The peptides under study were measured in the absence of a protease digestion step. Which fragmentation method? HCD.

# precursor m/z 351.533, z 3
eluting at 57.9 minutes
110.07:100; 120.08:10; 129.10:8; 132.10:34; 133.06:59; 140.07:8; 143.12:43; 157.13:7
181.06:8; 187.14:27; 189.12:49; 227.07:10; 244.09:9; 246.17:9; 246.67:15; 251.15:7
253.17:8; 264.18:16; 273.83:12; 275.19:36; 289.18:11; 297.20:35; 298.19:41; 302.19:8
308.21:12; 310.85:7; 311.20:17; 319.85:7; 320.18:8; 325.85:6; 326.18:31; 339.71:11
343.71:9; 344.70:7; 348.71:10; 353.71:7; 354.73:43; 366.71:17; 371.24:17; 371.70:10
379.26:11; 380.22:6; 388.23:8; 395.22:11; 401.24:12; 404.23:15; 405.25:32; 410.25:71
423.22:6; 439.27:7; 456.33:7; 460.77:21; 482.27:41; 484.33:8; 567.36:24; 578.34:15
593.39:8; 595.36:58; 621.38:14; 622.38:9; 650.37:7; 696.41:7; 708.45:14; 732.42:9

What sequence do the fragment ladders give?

The precursor's neutral mass is 1051.577 Da, given m/z 351.533 and charge 3+.

y ladder, read from the C-terminal end, beginning with water plus a proton (19.018):
y1 132.10: +113.08 = L/I
y2 189.12: +57.02 = G
y3 326.18: +137.06 = H
y4 439.27: +113.09 = L/I
y5 595.36: +156.09 = R
y6 708.45: +113.09 = L/I
MH+ exceeds the last y ion by 344.13, corresponding to unidentified residues

The steps fix (344.13 Da)LRLHGL, where a mass stands for residues that they leave open. Each L may be isoleucine.

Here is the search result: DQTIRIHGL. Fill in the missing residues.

- DQT: calculated 344.133, observed 344.13
The peptide's calculated mass is 1051.577 Da.

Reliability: 0.99
Ion assignments:
imm. H 110.07
y1 132.10
y2 189.12
b2-NH3 227.07
b2 244.09
y5++ 298.19
y3 326.18
y6++ 354.73
internal TIR 371.24
y7++ 405.25
y4 439.27
y8-NH3++ 460.77
internal TIRI 484.33
y5-NH3 578.34
y5 595.36
y6 708.45